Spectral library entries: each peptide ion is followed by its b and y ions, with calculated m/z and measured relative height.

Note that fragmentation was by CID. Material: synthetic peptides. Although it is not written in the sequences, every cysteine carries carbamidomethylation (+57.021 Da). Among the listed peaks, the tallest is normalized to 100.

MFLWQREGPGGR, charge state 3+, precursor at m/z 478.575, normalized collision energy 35
mz 145.085 intens 1 (y3 2+); mz 175.119 intens 5 (y1); mz 193.611 intens 1 (y4 2+); mz 222.122 intens 2 (y5 2+); mz 232.140 intens 8 (y2); mz 279.116 intens 20 (b2)
mz 289.162 intens 2 (y3); mz 364.694 intens 6 (y7 2+); mz 386.215 intens 9 (y4); mz 392.200 intens 10 (b3); mz 428.723 intens 10 (y8 2+); mz 431.723 intens 3 (b6 2+)
mz 443.236 intens 8 (y5); mz 496.245 intens 4 (b7 2+); mz 521.763 intens 27 (y9 2+); mz 524.755 intens 8 (b8 2+); mz 572.279 intens 2 (y6); mz 578.280 intens 100 (b4)
mz 578.305 intens 100 (y10 2+); mz 601.792 intens 61 (b10 2+); mz 630.303 intens 11 (b11 2+); mz 651.839 intens 38 (y11 2+); mz 706.338 intens 1 (b5); mz 728.380 intens 1 (y7)
mz 856.438 intens 1 (y8); mz 862.439 intens 1 (b6); mz 1042.518 intens 1 (y9); mz 1048.503 intens 1 (b8)

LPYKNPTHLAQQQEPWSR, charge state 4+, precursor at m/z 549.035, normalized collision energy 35
mz 175.119 intens 7 (y1); mz 211.144 intens 4 (b2); mz 262.151 intens 7 (y2); mz 273.145 intens 39 (y4 2+); mz 337.666 intens 2 (y5 2+); mz 355.534 intens 2 (b9 3+)
mz 357.203 intens 2 (b6 2+); mz 374.207 intens 2 (b3); mz 379.213 intens 1 (b10 3+); mz 401.696 intens 5 (y6 2+); mz 407.727 intens 5 (b7 2+); mz 421.900 intens 9 (b11 3+)
mz 448.230 intens 15 (y3); mz 464.586 intens 18 (b12 3+); mz 476.256 intens 9 (b8 2+); mz 494.248 intens 7 (y12 3+); mz 507.272 intens 100 (b13 3+); mz 526.599 intens 13 (y13 3+)
mz 532.798 intens 7 (b9 2+); mz 545.283 intens 47 (y4); mz 565.273 intens 4 (y9 2+); mz 568.317 intens 17 (b10 2+); mz 582.637 intens 2 (b15 3+); mz 616.345 intens 5 (b5)
mz 621.815 intens 4 (y10 2+); mz 632.346 intens 56 (b11 2+); mz 644.664 intens 9 (b16 3+); mz 673.674 intens 6 (b17 3+); mz 674.326 intens 34 (y5); mz 690.344 intens 3 (y11 2+)
mz 694.017 intens 7 (y17 3+); mz 696.375 intens 81 (b12 2+); mz 713.398 intens 2 (b6); mz 760.404 intens 52 (b13 2+); mz 789.395 intens 2 (y13 2+); mz 802.384 intens 6 (y6)
mz 814.446 intens 2 (b7); mz 824.926 intens 59 (b14 2+); mz 846.416 intens 2 (y14 2+); mz 873.452 intens 1 (b15 2+); mz 910.464 intens 1 (y15 2+); mz 930.443 intens 1 (y7)
mz 951.505 intens 2 (b8); mz 966.492 intens 1 (b16 2+); mz 1040.522 intens 1 (y17 2+); mz 1135.626 intens 1 (b10); mz 1391.743 intens 1 (b12)

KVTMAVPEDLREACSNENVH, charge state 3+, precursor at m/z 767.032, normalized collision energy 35
mz 228.171 intens 1 (b2); mz 255.145 intens 1 (y2); mz 266.152 intens 1 (b5 2+); mz 329.218 intens 1 (b3); mz 350.156 intens 1 (y6 2+); mz 369.188 intens 3 (y3)
mz 430.172 intens 1 (y7 2+); mz 460.259 intens 2 (b4); mz 486.247 intens 1 (b9 2+); mz 498.231 intens 1 (y4); mz 530.212 intens 1 (y9 2+); mz 531.296 intens 4 (b5)
mz 542.789 intens 1 (b10 2+); mz 608.262 intens 1 (y10 2+); mz 612.274 intens 4 (y5); mz 620.840 intens 2 (b11 2+); mz 630.364 intens 22 (b6); mz 664.804 intens 65 (y11 2+)
mz 685.361 intens 1 (b12 2+); mz 699.306 intens 3 (y6); mz 720.879 intens 4 (b13 2+); mz 722.318 intens 6 (y12 2+); mz 727.417 intens 2 (b7); mz 786.839 intens 1 (y13 2+)
mz 800.895 intens 3 (b14 2+); mz 835.365 intens 77 (y14 2+); mz 844.411 intens 1 (b15 2+); mz 856.460 intens 2 (b8); mz 859.336 intens 2 (y7); mz 884.900 intens 30 (y15 2+)
mz 901.432 intens 4 (b16 2+); mz 920.418 intens 33 (y16 2+); mz 930.373 intens 2 (y8); mz 965.953 intens 7 (b17 2+); mz 971.487 intens 37 (b9); mz 985.938 intens 21 (y17 2+)
mz 1022.975 intens 16 (b18 2+); mz 1036.462 intens 100 (y18 2+); mz 1059.416 intens 3 (y9); mz 1072.509 intens 60 (b19 2+); mz 1085.996 intens 47 (y19 2+); mz 1215.517 intens 1 (y10)
mz 1240.672 intens 1 (b11); mz 1328.601 intens 4 (y11); mz 1369.714 intens 1 (b12); mz 1440.752 intens 1 (b13); mz 1443.628 intens 1 (y12); mz 1572.671 intens 1 (y13)
mz 1669.724 intens 2 (y14); mz 1768.792 intens 1 (y15)

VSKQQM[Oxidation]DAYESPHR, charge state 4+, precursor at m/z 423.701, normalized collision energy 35
mz 137.082 intens 1 (y3 3+); mz 156.593 intens 1 (y2 2+); mz 158.105 intens 1 (b3 2+); mz 166.092 intens 1 (y4 3+); mz 175.119 intens 1 (y1); mz 187.108 intens 3 (b2)
mz 205.119 intens 3 (y3 2+); mz 209.107 intens 1 (y5 3+); mz 222.134 intens 1 (b4 2+); mz 248.635 intens 4 (y4 2+); mz 263.461 intens 1 (y6 3+); mz 286.164 intens 1 (b5 2+)
mz 287.140 intens 1 (y7 3+); mz 312.178 intens 1 (y2); mz 313.156 intens 1 (y5 2+); mz 315.203 intens 1 (b3); mz 359.681 intens 3 (b6 2+); mz 374.494 intens 1 (y9 3+)
mz 394.688 intens 4 (y6 2+); mz 409.231 intens 7 (y3); mz 417.180 intens 4 (y10 3+); mz 417.195 intens 4 (b7 2+); mz 430.206 intens 2 (y7 2+); mz 443.261 intens 1 (b4)
mz 452.713 intens 1 (b8 2+); mz 487.720 intens 2 (y8 2+); mz 496.263 intens 11 (y4); mz 502.565 intens 39 (y12 3+); mz 506.561 intens 1 (b13 3+); mz 531.576 intens 100 (y13 3+)
mz 534.245 intens 1 (b9 2+); mz 561.238 intens 2 (y9 2+); mz 571.320 intens 1 (b5); mz 598.766 intens 2 (b10 2+); mz 625.267 intens 4 (y10 2+); mz 625.305 intens 4 (y5)
mz 642.282 intens 1 (b11 2+); mz 689.296 intens 1 (y11 2+); mz 690.809 intens 1 (b12 2+); mz 718.355 intens 1 (b6); mz 753.344 intens 1 (y12 2+); mz 759.338 intens 1 (b13 2+)
mz 788.369 intens 2 (y6); mz 833.382 intens 1 (b7); mz 859.406 intens 1 (y7); mz 904.419 intens 1 (b8); mz 974.433 intens 1 (y8)

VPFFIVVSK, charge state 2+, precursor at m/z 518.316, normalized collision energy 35
mz 147.113 intens 1 (y1); mz 197.128 intens 4 (b2); mz 234.145 intens 2 (y2); mz 273.186 intens 1 (y5 2+); mz 333.213 intens 2 (y3); mz 344.197 intens 2 (b3)
mz 420.255 intens 7 (y7 2+); mz 432.282 intens 3 (y4); mz 468.781 intens 100 (y8 2+); mz 491.265 intens 1 (b4); mz 545.366 intens 10 (y5); mz 604.349 intens 2 (b5)
mz 692.434 intens 15 (y6); mz 703.418 intens 2 (b6); mz 802.486 intens 1 (b7); mz 839.503 intens 24 (y7); mz 889.518 intens 1 (b8); mz 936.555 intens 7 (y8)

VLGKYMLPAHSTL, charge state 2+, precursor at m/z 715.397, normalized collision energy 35
mz 213.160 intens 2 (b2); mz 233.150 intens 1 (y2); mz 270.181 intens 1 (b3); mz 313.169 intens 1 (y6 2+); mz 320.182 intens 1 (y3); mz 398.276 intens 6 (b4)
mz 403.236 intens 1 (b7 2+); mz 435.231 intens 1 (y8 2+); mz 457.241 intens 9 (y4); mz 487.281 intens 1 (b9 2+); mz 528.278 intens 4 (y5); mz 555.810 intens 28 (b10 2+)
mz 561.340 intens 13 (b5); mz 580.810 intens 4 (y10 2+); mz 599.326 intens 29 (b11 2+); mz 609.321 intens 28 (y11 2+); mz 625.330 intens 100 (y6); mz 649.850 intens 24 (b12 2+)
mz 665.863 intens 6 (y12 2+); mz 692.380 intens 24 (b6); mz 738.414 intens 23 (y7); mz 805.464 intens 85 (b7); mz 869.455 intens 17 (y8); mz 902.517 intens 4 (b8)
mz 973.554 intens 17 (b9); mz 1032.518 intens 29 (y9); mz 1110.613 intens 7 (b10); mz 1160.613 intens 1 (y10); mz 1197.645 intens 1 (b11); mz 1217.635 intens 10 (y11)
mz 1298.693 intens 1 (b12); mz 1330.719 intens 1 (y12)

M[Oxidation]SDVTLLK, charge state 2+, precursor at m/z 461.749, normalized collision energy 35
mz 147.113 intens 32 (y1); mz 235.075 intens 52 (b2); mz 260.197 intens 40 (y2); mz 287.202 intens 7 (y5 2+); mz 350.102 intens 22 (b3); mz 373.281 intens 29 (y3)
mz 388.232 intens 4 (y7 2+); mz 449.170 intens 23 (b4); mz 474.329 intens 62 (y4); mz 550.218 intens 5 (b5); mz 573.397 intens 47 (y5); mz 663.302 intens 14 (b6)
mz 688.424 intens 100 (y6); mz 775.456 intens 49 (y7); mz 776.386 intens 48 (b7)

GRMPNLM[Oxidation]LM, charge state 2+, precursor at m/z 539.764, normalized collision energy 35
mz 214.130 intens 3 (b2); mz 263.142 intens 17 (y2); mz 335.179 intens 1 (b6 2+); mz 345.170 intens 5 (b3); mz 408.696 intens 7 (b7 2+); mz 410.178 intens 9 (y3)
mz 442.223 intens 1 (b4); mz 465.238 intens 100 (b8 2+); mz 511.253 intens 5 (y8 2+); mz 523.262 intens 4 (y4); mz 556.266 intens 4 (b5); mz 637.305 intens 1 (y5)
mz 669.350 intens 12 (b6); mz 734.358 intens 6 (y6); mz 816.385 intens 34 (b7); mz 865.398 intens 6 (y7); mz 929.470 intens 17 (b8); mz 1021.499 intens 1 (y8)

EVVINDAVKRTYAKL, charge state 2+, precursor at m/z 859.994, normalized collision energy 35
mz 260.197 intens 2 (y2); mz 328.187 intens 5 (b3); mz 331.234 intens 2 (y3); mz 440.274 intens 1 (y7 2+); mz 441.271 intens 2 (b4); mz 494.297 intens 2 (y4)
mz 525.327 intens 3 (y9 2+); mz 555.314 intens 1 (b5); mz 595.345 intens 4 (y5); mz 613.349 intens 3 (b11 2+); mz 639.862 intens 6 (y11 2+); mz 670.341 intens 4 (b6)
mz 694.880 intens 1 (b12 2+); mz 696.404 intens 14 (y12 2+); mz 730.399 intens 6 (b13 2+); mz 741.378 intens 2 (b7); mz 745.938 intens 23 (y13 2+); mz 751.446 intens 15 (y6)
mz 794.446 intens 100 (b14 2+); mz 795.472 intens 19 (y14 2+); mz 840.446 intens 2 (b8); mz 879.541 intens 14 (y7); mz 968.541 intens 1 (b9); mz 978.609 intens 8 (y8)
mz 1049.647 intens 27 (y9); mz 1124.642 intens 5 (b10); mz 1164.674 intens 8 (y10); mz 1225.690 intens 3 (b11); mz 1278.716 intens 16 (y11); mz 1388.753 intens 5 (b12)
mz 1391.801 intens 6 (y12); mz 1459.790 intens 12 (b13); mz 1490.869 intens 1 (y13); mz 1587.885 intens 1 (b14)

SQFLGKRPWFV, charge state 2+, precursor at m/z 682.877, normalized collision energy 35
mz 216.098 intens 27 (b2); mz 265.155 intens 3 (y2); mz 331.187 intens 1 (b6 2+); mz 363.166 intens 44 (b3); mz 409.238 intens 1 (b7 2+); mz 416.745 intens 2 (y6 2+)
mz 445.256 intens 4 (y7 2+); mz 451.234 intens 2 (y3); mz 476.250 intens 7 (b4); mz 501.798 intens 8 (y8 2+); mz 533.272 intens 5 (b5); mz 548.287 intens 22 (y4)
mz 550.804 intens 7 (b9 2+); mz 575.332 intens 78 (y9 2+); mz 624.338 intens 20 (b10 2+); mz 639.361 intens 5 (y10 2+); mz 661.367 intens 4 (b6); mz 704.388 intens 41 (y5)
mz 817.468 intens 52 (b7); mz 832.483 intens 18 (y6); mz 889.504 intens 100 (y7); mz 914.521 intens 2 (b8); mz 1002.588 intens 42 (y8); mz 1100.600 intens 4 (b9)
mz 1149.657 intens 33 (y9); mz 1247.668 intens 1 (b10); mz 1277.715 intens 1 (y10)

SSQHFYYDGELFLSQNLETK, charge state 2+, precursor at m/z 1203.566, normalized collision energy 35
mz 377.203 intens 3 (y3); mz 440.189 intens 7 (b4); mz 490.287 intens 4 (y4); mz 587.257 intens 29 (b5); mz 604.330 intens 10 (y5); mz 661.354 intens 1 (y11 2+)
mz 664.283 intens 1 (b11 2+); mz 732.389 intens 16 (y6); mz 750.321 intens 34 (b6); mz 794.359 intens 1 (b13 2+); mz 819.421 intens 51 (y7); mz 837.875 intens 2 (b14 2+)
mz 910.441 intens 1 (y15 2+); mz 913.384 intens 26 (b7); mz 932.505 intens 42 (y8); mz 958.926 intens 2 (b16 2+); mz 983.975 intens 2 (y16 2+); mz 1015.468 intens 3 (b17 2+)
mz 1028.411 intens 75 (b8); mz 1079.573 intens 49 (y9); mz 1079.990 intens 49 (b18 2+); mz 1085.432 intens 6 (b9); mz 1116.534 intens 5 (y18 2+); mz 1130.513 intens 4 (b19 2+)
mz 1160.050 intens 7 (y19 2+); mz 1192.657 intens 23 (y10); mz 1214.475 intens 18 (b10); mz 1321.700 intens 4 (y11); mz 1327.559 intens 40 (b11); mz 1378.721 intens 100 (y12)
mz 1474.627 intens 37 (b12); mz 1493.748 intens 38 (y13); mz 1587.711 intens 49 (b13); mz 1656.812 intens 52 (y14); mz 1674.743 intens 8 (b14); mz 1802.802 intens 12 (b15)
mz 1819.875 intens 52 (y15); mz 1916.845 intens 6 (b16); mz 1966.943 intens 17 (y16)